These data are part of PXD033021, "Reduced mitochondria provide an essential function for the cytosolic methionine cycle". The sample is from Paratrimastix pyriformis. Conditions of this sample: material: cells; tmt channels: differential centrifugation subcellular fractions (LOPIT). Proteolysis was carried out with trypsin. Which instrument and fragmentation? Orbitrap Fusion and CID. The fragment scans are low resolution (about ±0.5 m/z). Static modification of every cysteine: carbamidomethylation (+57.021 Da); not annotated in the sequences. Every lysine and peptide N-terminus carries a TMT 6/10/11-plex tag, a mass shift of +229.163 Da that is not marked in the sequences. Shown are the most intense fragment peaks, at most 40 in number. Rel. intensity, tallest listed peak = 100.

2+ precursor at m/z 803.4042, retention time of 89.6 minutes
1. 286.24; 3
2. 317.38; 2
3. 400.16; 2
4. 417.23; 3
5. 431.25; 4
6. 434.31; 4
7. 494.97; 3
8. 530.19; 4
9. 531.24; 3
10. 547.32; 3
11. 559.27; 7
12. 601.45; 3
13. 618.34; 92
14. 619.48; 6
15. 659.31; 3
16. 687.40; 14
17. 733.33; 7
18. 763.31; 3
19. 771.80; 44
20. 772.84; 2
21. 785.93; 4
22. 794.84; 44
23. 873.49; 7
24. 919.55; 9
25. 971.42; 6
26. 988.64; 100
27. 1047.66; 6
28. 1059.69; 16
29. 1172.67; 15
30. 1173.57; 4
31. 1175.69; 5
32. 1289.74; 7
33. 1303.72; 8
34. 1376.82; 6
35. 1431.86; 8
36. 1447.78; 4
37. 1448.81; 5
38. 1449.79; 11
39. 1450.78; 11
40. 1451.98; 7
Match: SNQQWDALMQR (prob. 0.99)
PTMs: only the fixed ones; Formula: C65[13C]4H109N20[15N]O21S; Explained intensity: 78%; Protein match: transketolase (PAPYR_458, A0ABQ8UYJ8); Residues: 485-495; Measured neutral mass: 1604.794 Da; Order not fixed by the main ion series: none
Fragment matches:
434.31	y_3+
547.32	y_4+
618.34	y_5+
733.33	y_6+
919.55	y_7+
1047.66	y_8+
1175.69	y_9+
1289.74	y_10+
317.38	b_1+
431.25	b_2+
559.27	b_3+
687.40	b_4+
873.49	b_5+
988.64	b_6+
1059.69	b_7+
1172.67	b_8+
1303.72	b_9+
1431.86	b_10+
286.24	y_2-NH3+
417.23	y_3-NH3+
601.45	y_5-NH3+
971.42	b_6-NH3+
659.31	a_4+
794.84	precursor-H2O++
619.48	y_5+ iso1
1173.57	b_8+ iso1